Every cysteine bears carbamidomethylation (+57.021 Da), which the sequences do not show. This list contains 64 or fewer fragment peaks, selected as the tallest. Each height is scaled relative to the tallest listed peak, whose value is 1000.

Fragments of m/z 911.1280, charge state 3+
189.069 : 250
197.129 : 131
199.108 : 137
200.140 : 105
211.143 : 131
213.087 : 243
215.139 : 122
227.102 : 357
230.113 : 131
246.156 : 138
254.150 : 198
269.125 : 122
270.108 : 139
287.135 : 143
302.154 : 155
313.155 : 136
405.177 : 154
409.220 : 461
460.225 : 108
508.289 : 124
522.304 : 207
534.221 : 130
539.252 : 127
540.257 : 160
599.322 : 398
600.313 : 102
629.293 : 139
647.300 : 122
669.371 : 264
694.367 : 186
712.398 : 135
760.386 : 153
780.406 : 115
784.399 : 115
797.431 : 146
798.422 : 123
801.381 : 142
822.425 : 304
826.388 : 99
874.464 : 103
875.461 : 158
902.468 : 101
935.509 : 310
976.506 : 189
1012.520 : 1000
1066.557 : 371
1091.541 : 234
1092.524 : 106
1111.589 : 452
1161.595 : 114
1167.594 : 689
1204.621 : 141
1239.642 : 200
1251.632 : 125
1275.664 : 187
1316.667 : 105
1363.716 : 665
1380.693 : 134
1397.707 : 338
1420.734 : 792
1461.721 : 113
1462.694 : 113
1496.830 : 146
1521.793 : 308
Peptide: ATPDGYTLLMGTLGTQVTNQFIYAR
How sure: probable, 90%
Molecular formula: C122H191N31O38S; Error: -2.4 ppm; Explained intensity: 32%; Bonds covered: 9 of 24; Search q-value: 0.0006; Protein: Extra-cytoplasmic solute receptor protein (bug, Q1LEF5); Protein's organism: Cupriavidus metallidurans; Measured neutral mass: 2730.362 Da; Order taken from the database: A1-L13, G14-T15, T18-N19, A24-R25
Fragment assignments: 246.156 = y2 | 269.125 = GTQ-H2O internal | 270.108 = PDG internal | 287.135 = GTQ internal | 302.154 = LMG internal | 409.220 = y3 | 522.304 = y4 | 534.221 = PDGYT internal | 647.300 = PDGYTL internal | 669.371 = y5 | 780.406 = y6-NH3 | 797.431 = y6 | 801.381 = b8-H2O | 1012.520 = y8 | 1111.589 = y9 | 1239.642 = y10 | 1380.693 = y12-NH3 | 1397.707 = y12

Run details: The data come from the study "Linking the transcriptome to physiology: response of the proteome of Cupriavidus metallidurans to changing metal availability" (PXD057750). Sample organism: Cupriavidus metallidurans CH34. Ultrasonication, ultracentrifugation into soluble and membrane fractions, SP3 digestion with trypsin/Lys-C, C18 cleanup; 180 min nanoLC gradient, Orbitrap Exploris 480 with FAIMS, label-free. Conditions of this sample: medium: Tris-buffered mineral salt medium with sodium gluconate. Peptides were produced with trypsin as the protease. Tandem mass spectra were obtained on Orbitrap Exploris 480 by means of HCD fragmentation.